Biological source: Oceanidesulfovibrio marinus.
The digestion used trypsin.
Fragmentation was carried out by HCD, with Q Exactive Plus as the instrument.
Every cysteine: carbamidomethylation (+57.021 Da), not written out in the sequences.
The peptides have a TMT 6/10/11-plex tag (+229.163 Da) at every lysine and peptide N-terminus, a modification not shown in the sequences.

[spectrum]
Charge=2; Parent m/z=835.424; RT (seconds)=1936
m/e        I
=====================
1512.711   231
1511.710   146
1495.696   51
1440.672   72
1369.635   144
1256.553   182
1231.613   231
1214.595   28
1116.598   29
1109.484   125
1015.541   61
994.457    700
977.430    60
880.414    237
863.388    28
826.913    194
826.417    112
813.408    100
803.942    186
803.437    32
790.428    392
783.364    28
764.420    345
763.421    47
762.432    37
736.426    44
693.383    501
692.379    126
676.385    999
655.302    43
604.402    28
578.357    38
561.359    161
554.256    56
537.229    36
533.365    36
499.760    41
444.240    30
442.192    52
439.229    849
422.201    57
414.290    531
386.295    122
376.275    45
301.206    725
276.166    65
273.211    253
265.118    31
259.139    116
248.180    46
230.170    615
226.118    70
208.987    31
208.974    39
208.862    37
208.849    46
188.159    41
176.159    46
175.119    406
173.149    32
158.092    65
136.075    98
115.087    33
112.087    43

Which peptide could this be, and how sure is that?
ALFDNPQTDYTR (99%)

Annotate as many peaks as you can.
676.385 [b4]; 439.229 [y3]; 301.206 [b1]; 994.457 [y8]; 230.170 [cleaved tag]; 414.290 [b2]; 175.119 [y1]; 790.428 [b5]; 273.211 [a1]; 880.414 [y7]; 1231.613 [b9]; 826.913 [precursor-NH3 2+]; 1256.553 [y10]; 561.359 [b3]; 1369.635 [y11]; 1109.484 [y9]; 386.295 [a2]; 259.139 [y2-NH3]; 826.417 [precursor-H2O 2+]; 136.075 [Imm-Y]; 226.118 [int. PQ]; 158.092 [y1-NH3]; 276.166 [y2]; 1015.541 [b7]; 977.430 [y8-NH3]; 422.201 [y3-NH3]; 554.256 [y4]; 442.192 [int. PQTD]; 655.302 [y5]; 112.087 [Imm-R-NH3]; 762.432 [a5]; 533.365 [a3]; 537.229 [y4-NH3]; 265.118 [int. YT]; 783.364 [y6]; 1214.595 [b9-NH3]; 863.388 [y7-NH3]